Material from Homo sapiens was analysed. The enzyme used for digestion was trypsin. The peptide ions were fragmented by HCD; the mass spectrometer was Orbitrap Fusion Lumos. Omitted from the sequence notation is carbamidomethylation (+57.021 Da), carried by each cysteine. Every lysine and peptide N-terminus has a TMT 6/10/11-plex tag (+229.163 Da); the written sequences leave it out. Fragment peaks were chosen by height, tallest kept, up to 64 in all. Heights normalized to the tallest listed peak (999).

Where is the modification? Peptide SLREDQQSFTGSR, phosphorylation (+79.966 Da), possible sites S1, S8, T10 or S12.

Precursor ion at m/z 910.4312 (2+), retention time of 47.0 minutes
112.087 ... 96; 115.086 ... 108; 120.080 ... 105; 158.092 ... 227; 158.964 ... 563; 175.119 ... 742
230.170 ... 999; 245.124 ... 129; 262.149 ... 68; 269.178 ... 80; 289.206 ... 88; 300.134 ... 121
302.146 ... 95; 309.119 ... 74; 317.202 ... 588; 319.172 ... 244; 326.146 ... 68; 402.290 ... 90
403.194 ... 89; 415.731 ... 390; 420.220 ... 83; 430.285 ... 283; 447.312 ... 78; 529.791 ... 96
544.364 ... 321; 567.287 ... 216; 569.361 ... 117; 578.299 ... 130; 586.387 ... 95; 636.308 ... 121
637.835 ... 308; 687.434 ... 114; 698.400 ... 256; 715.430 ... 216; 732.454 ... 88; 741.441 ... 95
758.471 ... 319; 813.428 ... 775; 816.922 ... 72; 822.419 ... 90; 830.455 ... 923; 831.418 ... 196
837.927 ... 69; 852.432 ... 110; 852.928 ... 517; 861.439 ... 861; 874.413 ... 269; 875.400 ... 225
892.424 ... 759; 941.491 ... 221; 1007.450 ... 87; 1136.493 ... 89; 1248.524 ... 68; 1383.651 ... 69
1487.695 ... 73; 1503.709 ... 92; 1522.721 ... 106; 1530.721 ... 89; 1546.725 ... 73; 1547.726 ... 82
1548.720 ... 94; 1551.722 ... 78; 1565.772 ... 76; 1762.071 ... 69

The site is S8: SLREDQQS[Phospho]FTGSR. It is S8, and not T10, that fits y4 at 420.220 and y5 at 567.287. Judged by y3 at 319.172, y4 at 420.220 and y5 at 567.287, the fit is to S8 and not to S12. Placement on S8 fits b1 at 317.202, b2 at 430.285 and b5 at 830.455; placement on S1 does not.

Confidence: high, 99%
Annotation:
y1: 175.119
y2: 262.149
y3: 319.172
y4: 420.220
y5: 567.287
b1: 317.202
b2: 430.285
b3: 586.387
b4: 715.430
b5: 830.455
y1-NH3: 158.092
y2-NH3: 245.124
y3-NH3: 302.146
y4-NH3: 403.194
y6-H3PO4: 636.308
y8-H3PO4: 892.424
y9-H3PO4: 1007.450
y10-H3PO4: 1136.493
b3-NH3: 569.361
b4-NH3: 698.400
b5-NH3: 813.428
b6-NH3: 941.491
b8-H3PO4²⁺: 578.299
a1: 289.206
a2: 402.290
a4: 687.434
p-H3PO4²⁺: 861.439
imm. R-NH3: 112.087
imm. F: 120.080
tag ion: 230.170